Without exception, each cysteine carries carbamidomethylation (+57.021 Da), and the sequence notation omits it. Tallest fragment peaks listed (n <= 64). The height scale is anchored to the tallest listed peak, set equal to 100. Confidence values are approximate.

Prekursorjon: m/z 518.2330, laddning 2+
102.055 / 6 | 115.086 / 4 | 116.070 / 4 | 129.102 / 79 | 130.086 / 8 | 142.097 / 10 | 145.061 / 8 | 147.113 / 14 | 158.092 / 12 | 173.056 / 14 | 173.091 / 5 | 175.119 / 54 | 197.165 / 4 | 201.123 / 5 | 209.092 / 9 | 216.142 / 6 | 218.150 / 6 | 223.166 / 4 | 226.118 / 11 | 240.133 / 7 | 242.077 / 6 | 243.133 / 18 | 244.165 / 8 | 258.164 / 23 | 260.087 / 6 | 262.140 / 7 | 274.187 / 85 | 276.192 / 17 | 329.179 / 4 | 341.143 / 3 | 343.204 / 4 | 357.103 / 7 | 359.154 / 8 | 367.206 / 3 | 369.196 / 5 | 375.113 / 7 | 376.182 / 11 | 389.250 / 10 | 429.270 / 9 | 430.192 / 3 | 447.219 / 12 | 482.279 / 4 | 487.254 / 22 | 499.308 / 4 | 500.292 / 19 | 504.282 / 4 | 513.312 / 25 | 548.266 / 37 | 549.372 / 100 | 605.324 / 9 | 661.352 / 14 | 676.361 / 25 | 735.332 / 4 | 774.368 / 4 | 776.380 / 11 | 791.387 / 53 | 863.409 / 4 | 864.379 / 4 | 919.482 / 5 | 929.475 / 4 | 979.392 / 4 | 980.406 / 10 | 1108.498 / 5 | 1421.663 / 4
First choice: DGSDITANDK [99%]
Mods: none | Formula: C40H66N12O20 | Intensity explained: 28% | Bond coverage: 8 of 9 | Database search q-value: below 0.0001 | Source protein: Myosin-binding protein C, cardiac-type (Mybpc3, O70468) | Residues: 45-54 | Species: Mus musculus | Order not shown by the fragments: D1-G2
Labelled peaks: 147.113 y1, 262.140 y2, 376.182 y3, 447.219 y4, 548.266 y5, 661.352 y6, 776.380 y7, 863.409 y8, 173.056 b2, 260.087 b3, 375.113 b4, 129.102 y1-H2O, 130.086 y1-NH3, 359.154 y3-NH3, 430.192 y4-NH3, 242.077 b3-H2O, 357.103 b4-H2O, 145.061 a2
Probably co-isolated: DKDATDLTR, charge 2, m/z 517.76; its peaks: 175.119 y1, 389.250 y3, 605.324 y5, 676.361 y6, 791.387 y7, 919.482 y8

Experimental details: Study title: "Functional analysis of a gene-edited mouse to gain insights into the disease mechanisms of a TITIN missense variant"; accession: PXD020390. Derived from Mus musculus. The study characterises a CRISPR-edited mouse carrying the titin A178D missense variant, which is linked to non-compaction and dilated cardiomyopathy, to find the disease mechanism. Unsupervised proteomics compared hearts from wild-type and homozygous A178D littermates, with the myofilament and cytoplasmic protein fractions analysed separately. Recorded for this sample: material: heart. The protease here was trypsin. Source instrument: Q Exactive.